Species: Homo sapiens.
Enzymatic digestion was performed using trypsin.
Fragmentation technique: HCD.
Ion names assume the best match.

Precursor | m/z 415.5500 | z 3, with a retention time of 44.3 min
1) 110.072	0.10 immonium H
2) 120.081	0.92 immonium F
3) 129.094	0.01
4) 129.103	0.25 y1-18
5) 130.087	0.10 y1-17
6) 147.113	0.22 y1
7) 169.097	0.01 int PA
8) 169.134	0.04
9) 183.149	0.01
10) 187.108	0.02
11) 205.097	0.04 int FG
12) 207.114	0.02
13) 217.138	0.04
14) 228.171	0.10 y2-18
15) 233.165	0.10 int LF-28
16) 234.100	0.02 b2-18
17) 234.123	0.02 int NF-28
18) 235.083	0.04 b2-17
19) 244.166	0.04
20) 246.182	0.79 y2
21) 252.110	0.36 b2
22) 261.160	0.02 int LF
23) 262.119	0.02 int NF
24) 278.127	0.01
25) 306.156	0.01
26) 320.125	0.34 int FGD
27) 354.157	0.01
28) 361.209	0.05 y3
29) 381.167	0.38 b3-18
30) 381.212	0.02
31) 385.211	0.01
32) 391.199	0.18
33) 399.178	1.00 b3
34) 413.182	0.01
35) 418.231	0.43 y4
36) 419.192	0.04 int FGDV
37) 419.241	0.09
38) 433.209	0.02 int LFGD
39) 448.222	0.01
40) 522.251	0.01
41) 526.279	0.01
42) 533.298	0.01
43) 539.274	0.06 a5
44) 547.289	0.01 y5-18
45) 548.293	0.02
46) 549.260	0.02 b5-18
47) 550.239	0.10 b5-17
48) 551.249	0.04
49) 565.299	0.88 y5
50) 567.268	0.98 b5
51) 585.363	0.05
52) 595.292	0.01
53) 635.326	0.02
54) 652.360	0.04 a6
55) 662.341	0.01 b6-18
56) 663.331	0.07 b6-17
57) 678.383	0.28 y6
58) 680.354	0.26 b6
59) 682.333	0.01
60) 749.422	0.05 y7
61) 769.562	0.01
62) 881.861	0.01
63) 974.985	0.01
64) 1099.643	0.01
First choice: HNFPALFGDVK (90%)
PTMs: none | Elemental formula: C59H85N15O15 | Precursor neutral mass: 1243.628 Da | Order taken from the database: H1-N2